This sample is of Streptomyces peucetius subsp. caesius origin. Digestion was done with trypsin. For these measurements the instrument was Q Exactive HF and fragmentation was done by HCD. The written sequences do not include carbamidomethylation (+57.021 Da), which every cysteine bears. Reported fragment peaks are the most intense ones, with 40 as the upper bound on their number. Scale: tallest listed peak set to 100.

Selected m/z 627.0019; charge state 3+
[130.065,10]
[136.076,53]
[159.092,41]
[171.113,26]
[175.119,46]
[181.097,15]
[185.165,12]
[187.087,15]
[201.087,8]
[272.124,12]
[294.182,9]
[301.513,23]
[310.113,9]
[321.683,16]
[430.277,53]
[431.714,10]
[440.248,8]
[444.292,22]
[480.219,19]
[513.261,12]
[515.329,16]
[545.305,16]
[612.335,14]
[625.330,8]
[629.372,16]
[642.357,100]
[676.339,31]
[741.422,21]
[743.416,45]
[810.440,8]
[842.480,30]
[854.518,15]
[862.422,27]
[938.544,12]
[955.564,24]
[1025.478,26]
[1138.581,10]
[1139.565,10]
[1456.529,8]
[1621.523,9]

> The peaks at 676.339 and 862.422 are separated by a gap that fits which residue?
The residue matching the gap of 186.083 is tryptophan (W), residue mass 186.079.

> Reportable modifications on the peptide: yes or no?
No modification to report.

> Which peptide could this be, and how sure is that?
VAHGDPVWYLVPDGVVR (confidence 99%)

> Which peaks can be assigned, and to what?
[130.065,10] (none)
[136.076,53] (immonium Y)
[159.092,41] (immonium W)
[171.113,26] (b2)
[175.119,46] (y1)
[181.097,15] (none)
[185.165,12] (none)
[187.087,15] (none)
[201.087,8] (none)
[272.124,12] (int DGV)
[294.182,9] (none)
[301.513,23] (none)
[310.113,9] (int HGD)
[321.683,16] (y6²⁺)
[430.277,53] (y4)
[431.714,10] (b8²⁺)
[440.248,8] (none)
[444.292,22] (none)
[480.219,19] (b5)
[513.261,12] (none)
[515.329,16] (none)
[545.305,16] (y5)
[612.335,14] (none)
[625.330,8] (y6-NH3)
[629.372,16] (none)
[642.357,100] (y6)
[676.339,31] (b7)
[741.422,21] (y7)
[743.416,45] (none)
[810.440,8] (none)
[842.480,30] (none)
[854.518,15] (y8)
[862.422,27] (b8)
[938.544,12] (none)
[955.564,24] (none)
[1025.478,26] (b9)
[1138.581,10] (b10)
[1139.565,10] (none)
[1456.529,8] (none)
[1621.523,9] (none)
Probable second peptide in the scan: VAAELGAPTILVNNAGVLR (3+), giving y4 444.292, y5 515.329, b7 612.335, y6 629.372, y7 743.416, b9 810.440, y8 842.480, y9 955.564